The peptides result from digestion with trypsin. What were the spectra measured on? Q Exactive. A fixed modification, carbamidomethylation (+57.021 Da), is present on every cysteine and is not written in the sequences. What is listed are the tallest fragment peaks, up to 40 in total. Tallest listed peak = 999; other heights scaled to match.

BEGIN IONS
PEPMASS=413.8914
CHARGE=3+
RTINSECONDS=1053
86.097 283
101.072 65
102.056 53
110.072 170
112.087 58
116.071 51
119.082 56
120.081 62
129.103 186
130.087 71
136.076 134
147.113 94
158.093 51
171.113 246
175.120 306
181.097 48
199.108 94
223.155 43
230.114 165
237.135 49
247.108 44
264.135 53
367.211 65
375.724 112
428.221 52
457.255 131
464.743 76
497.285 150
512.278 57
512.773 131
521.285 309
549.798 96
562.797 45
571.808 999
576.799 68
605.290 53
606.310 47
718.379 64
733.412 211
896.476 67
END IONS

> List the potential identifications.
1) PTQYPRPPQR | 99%

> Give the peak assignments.
175.120: y1, 497.285: y4, 375.724: y6++, 457.255: y7++, 521.285: y8++, 571.808: y9++, 199.108: b2, 158.093: y1-NH3, 733.412: y6-NH3, 367.211: y6-NH3++, 896.476: y7-NH3, 512.773: y8-NH3++, 181.097: b2-H2O, 171.113: a2, 230.114: int(TQ), 101.072: imm(Q), 112.087: imm(R-NH3), 136.076: imm(Y)